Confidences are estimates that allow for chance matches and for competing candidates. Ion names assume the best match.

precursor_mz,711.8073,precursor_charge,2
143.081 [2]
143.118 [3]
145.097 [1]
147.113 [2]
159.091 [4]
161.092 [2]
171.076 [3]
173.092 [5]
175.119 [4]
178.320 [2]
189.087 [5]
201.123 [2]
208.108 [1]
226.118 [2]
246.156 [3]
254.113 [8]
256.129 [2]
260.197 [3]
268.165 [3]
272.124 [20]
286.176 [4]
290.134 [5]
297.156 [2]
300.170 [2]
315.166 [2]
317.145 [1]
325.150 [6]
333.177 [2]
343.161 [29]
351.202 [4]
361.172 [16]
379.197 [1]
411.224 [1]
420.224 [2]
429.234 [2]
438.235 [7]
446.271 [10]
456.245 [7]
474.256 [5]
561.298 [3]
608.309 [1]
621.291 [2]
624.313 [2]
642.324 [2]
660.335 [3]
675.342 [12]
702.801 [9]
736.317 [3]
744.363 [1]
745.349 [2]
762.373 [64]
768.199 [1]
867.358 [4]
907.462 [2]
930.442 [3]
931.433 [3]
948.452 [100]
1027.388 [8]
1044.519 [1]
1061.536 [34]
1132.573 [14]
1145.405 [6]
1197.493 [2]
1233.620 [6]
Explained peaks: 147.113 -> y1 | 260.197 -> y2 | 621.291 -> y5 | 736.317 -> y6 | 867.358 -> y7 | 1027.388 -> y8 | 1197.493 -> y10 | 226.118 -> b2 | 297.156 -> b3 | 208.108 -> b2-18 | 379.197 -> b4-17 | 1145.405 -> b10-18 | 702.801 -> parent-18^2+
Matches:
1) QPAVC[Carbamidomethyl]MDMDDIK | strong
Modifications: carbamidomethylation on C5; Theoretical neutral mass: 1421.5989 Da; Share of listed intensity explained: 9%; Bond coverage: 8 of 11; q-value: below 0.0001; Measured neutral mass: 1421.600 Da; Order not fixed by the main ion series: Q1-P2, M8-D10
Probably co-isolated: STTALWSNDSLAR/2 at m/z 711.35, with 175.119 -> y1 | 189.087 -> b2 | 246.156 -> y2 | 290.134 -> b3 | 361.172 -> b4 | 446.271 -> y4 | 474.256 -> b5 | 561.298 -> y5 | 660.335 -> b6 | 675.342 -> y6 | 762.373 -> y7 | 948.452 -> y8 | 1061.536 -> y9 | 1132.573 -> y10 | 1233.620 -> y11

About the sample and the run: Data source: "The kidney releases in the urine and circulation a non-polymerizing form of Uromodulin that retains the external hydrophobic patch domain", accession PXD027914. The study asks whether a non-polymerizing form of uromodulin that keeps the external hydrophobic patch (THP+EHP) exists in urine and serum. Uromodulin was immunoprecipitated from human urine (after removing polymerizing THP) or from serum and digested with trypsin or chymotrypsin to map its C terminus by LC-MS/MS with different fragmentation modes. The sample: organism: Homo sapiens; method: Orbitrap Fusion Lumos, trypsin digest, EThcD. Enzyme: trypsin. The fragmentation method was HCD.